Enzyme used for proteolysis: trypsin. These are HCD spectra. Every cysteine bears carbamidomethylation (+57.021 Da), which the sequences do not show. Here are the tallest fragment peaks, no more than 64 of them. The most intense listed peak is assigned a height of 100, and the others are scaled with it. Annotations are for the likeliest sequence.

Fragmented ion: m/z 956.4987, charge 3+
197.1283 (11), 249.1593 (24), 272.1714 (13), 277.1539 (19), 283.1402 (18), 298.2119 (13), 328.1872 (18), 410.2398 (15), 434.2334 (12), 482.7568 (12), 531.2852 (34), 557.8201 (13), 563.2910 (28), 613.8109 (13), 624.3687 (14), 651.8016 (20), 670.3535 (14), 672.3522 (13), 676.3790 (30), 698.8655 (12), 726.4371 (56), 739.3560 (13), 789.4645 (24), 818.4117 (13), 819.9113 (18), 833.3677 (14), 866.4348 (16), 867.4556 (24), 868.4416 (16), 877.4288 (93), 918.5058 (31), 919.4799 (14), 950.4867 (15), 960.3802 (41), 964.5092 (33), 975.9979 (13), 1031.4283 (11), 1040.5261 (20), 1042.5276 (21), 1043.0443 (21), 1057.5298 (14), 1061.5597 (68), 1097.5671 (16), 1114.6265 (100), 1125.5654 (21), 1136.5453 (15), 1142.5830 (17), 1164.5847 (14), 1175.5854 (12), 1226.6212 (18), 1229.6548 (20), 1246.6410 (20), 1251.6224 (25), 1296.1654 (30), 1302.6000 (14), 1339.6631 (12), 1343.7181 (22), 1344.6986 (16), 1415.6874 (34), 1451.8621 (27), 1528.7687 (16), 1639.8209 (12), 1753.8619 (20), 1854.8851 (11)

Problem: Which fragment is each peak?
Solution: 272.1714 -> y2 +PR, 563.2910 -> y5 +SGF, 676.3790 -> y6 +L, 789.4645 -> y7 +L, 918.5058 -> y8 +Q[Deamidated], 1114.6265 -> y10 +PV, 557.8201 -> y10++, 1229.6548 -> y11 +D, 1528.7687 -> y15, 950.4867 -> y18++ +EEL, 1125.5654 -> y21++ +HRG, 1246.6410 -> y23++ +EL, 1296.1654 -> y24++ +V, 277.1539 -> b2 +LY, 1097.5671 -> b9, 1226.6212 -> b10 +E, 613.8109 -> b10++, 670.3535 -> b11++ +L, 698.8655 -> b12++ +G, 819.9113 -> b15++ +GGQ, 1753.8619 -> b16 +D, 877.4288 -> b16++, 249.1593 -> a2, 197.1283 -> internal PV

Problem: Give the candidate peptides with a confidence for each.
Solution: LYVELHRGEELGGGQDPVQ[Deamidated]LLSGFPR
Confidence: confident, 99%

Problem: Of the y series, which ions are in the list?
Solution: y2, y5, y6, y7, y8, y10, y11, y15, y18, y21, y23 and y24.